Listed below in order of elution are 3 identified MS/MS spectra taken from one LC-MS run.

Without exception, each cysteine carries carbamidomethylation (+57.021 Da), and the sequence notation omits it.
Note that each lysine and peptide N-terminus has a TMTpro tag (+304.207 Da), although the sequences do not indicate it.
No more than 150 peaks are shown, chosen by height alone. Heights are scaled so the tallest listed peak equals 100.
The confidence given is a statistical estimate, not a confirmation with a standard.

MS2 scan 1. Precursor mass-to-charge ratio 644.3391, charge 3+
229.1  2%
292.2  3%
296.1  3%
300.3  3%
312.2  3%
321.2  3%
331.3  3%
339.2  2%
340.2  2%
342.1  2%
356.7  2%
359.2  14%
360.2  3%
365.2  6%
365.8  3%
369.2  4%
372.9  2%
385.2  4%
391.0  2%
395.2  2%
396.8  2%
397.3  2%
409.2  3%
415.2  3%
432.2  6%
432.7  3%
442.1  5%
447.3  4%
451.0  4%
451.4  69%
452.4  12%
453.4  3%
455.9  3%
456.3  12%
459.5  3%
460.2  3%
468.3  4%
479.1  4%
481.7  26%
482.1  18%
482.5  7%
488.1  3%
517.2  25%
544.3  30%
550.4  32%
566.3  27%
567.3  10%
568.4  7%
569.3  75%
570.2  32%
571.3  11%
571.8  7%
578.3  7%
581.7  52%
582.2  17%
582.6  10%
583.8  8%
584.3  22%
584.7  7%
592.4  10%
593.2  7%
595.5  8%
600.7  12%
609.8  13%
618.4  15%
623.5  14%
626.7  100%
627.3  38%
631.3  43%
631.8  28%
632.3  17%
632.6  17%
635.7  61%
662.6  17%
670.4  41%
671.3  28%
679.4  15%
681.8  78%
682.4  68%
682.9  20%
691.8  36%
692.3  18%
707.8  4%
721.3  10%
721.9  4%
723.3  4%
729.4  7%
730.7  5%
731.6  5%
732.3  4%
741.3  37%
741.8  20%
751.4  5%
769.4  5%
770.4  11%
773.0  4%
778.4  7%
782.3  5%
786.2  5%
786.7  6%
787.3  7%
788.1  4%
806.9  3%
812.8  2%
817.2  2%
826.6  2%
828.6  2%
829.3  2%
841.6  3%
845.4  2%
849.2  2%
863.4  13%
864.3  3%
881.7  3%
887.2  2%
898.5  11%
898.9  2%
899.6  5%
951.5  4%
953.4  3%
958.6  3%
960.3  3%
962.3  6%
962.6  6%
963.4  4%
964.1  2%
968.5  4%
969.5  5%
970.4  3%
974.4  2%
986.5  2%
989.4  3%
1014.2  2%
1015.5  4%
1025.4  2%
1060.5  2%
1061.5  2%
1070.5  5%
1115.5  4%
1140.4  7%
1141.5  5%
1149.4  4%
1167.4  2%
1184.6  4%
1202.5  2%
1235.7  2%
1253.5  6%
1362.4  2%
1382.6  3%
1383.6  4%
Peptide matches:
#1 GEGGEEVAEVTPLPSR	probable
Precursor mass error: -0.7 ppm | Explained intensity: 26% | Measured neutral mass: 1929.995 Da
Peak annotations: y3 (359.2); y5 (569.3); y6 (670.4); y7 (769.4); y8 (898.5); y9 (969.5); y13 (1383.6); y13++ (692.3); b6 (863.4); b8++ (517.2); b9++ (581.7); b10++ (631.3); b11++ (681.8); y14++ or b12-H2O++ (721.3); y3 M+1 (360.2); y5 M+1 (570.2); b6 M+1 (864.3); y9 M+1 (970.4)

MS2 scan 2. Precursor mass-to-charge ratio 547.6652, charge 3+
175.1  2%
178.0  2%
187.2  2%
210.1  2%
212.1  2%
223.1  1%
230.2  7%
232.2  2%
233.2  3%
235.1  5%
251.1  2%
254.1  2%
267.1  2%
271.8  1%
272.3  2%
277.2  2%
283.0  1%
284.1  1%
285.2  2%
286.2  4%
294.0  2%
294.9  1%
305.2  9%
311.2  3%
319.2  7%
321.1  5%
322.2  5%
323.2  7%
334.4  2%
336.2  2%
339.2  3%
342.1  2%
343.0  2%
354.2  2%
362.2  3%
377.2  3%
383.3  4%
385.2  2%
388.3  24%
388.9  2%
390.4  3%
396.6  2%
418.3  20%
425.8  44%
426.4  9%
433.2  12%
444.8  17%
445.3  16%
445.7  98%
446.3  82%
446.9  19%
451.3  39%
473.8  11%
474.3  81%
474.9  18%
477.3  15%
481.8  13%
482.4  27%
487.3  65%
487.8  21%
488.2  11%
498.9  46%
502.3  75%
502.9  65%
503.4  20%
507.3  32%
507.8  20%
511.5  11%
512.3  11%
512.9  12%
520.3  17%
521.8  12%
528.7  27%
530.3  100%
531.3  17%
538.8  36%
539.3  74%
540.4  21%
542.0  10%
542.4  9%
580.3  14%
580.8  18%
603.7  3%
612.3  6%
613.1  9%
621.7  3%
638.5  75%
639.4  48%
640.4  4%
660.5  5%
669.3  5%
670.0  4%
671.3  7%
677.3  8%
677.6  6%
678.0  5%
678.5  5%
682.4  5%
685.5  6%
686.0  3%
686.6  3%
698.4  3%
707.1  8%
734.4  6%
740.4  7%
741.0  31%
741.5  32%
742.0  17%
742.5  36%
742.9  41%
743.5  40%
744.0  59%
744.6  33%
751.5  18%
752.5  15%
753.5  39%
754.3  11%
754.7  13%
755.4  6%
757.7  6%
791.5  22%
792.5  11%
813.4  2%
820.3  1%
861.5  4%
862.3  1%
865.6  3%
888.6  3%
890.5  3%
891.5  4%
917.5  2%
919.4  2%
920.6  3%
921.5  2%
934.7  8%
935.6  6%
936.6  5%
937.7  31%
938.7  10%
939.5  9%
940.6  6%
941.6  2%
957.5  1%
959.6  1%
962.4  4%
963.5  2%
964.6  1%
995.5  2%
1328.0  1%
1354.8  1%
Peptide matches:
#1 TYLAHIVGPIPR	secure
Precursor mass error: +0.2 ppm | Explained intensity: 23% | Measured neutral mass: 1639.974 Da
Peak annotations: y1 (175.1); y2 (272.3); y4 (482.4); y5 (539.3); y6 (638.5); y7 (751.5); y8 (888.6); y8++ (444.8); b3 (682.4); b4 (753.5); b5 (890.5); b5++ (445.7); b6++ (502.3); b8++ (580.8); b10++ (685.5); precursor-H2O+++ (542.0); y5 M+1 (540.4); b4 M+1 (754.3)

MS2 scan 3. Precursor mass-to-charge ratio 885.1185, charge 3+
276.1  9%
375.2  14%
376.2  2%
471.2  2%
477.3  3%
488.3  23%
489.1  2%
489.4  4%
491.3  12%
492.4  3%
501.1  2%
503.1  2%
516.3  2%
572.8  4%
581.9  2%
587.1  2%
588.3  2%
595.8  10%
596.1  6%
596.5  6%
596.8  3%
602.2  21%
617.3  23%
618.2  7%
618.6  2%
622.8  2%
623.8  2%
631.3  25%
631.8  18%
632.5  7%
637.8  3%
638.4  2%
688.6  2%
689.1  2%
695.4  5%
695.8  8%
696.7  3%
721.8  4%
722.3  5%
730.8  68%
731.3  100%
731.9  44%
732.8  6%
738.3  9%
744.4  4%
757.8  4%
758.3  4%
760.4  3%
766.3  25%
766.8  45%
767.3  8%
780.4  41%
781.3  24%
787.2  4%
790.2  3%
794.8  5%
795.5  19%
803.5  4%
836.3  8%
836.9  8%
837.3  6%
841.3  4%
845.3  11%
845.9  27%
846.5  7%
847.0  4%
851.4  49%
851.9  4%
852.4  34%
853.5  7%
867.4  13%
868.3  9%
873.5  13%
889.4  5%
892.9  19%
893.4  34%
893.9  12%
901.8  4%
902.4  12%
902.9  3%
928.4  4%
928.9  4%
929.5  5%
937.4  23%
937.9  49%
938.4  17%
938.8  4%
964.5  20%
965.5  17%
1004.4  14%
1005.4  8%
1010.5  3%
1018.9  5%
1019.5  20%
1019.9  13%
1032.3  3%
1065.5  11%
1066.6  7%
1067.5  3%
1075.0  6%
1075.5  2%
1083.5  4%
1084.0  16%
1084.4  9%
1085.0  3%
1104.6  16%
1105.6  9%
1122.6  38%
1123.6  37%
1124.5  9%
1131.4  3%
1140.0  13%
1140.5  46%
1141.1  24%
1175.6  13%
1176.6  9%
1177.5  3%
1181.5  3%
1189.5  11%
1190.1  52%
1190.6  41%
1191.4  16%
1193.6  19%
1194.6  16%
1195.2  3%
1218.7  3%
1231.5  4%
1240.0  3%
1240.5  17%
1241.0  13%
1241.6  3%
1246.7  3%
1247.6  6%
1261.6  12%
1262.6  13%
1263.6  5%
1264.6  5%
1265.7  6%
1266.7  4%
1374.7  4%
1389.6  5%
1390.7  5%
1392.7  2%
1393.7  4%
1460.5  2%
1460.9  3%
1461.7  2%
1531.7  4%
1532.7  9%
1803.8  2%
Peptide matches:
#1 GEPTAEDWAQAAGTIAYEIVTR	secure
Precursor mass error: -0.7 ppm | Explained intensity: 52% | Measured neutral mass: 2652.334 Da
Peak annotations: y2 (276.1); y3 (375.2); y4 (488.3); y5 (617.3); y6 (780.4); y7 (851.4); y8 (964.5); y9 (1065.5); y10 (1122.6); y11 (1193.6); y12 (1264.6); y13 (1392.7); b2 (491.3); b3 (588.3); b5 (760.4); b6 (889.4); b7 (1004.4); b8 (1190.6); b8++ (595.8); b9 (1261.6); b9++ (631.3); b10 (1389.6); b11++ (731.3); b12 (1531.7); b12++ (766.8); b13++ (794.8); b14++ (845.9); b15++ (902.4); b16++ (937.9); b17++ (1019.5); b18++ (1084.0); b19++ (1140.5); b20++ (1190.1); b21++ (1240.5); y10-H2O (1104.6); y11-H2O (1175.6); y12-H2O (1246.7); y13-H2O (1374.7); b15-H2O++ (892.9); y3 M+1 (376.2); b2 M+1 (492.4); y5 M+1 (618.2); y6 M+1 (781.3); b7 M+1 (1005.4); y9 M+1 (1066.6); y11-H2O M+1 (1176.6); y11 M+1 (1194.6); b10 M+1 (1390.7)

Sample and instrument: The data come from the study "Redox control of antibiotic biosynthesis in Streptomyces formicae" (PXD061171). The sample material stems from Streptomyces formicae. Sample conditions: material: whole-cell biomass; medium: SFM agar; time: 5 days growth. For digestion, trypsin was used. For these measurements the instrument was Orbitrap Eclipse and fragmentation was done by CID. MS2 resolution: low (0.5 m/z tolerance).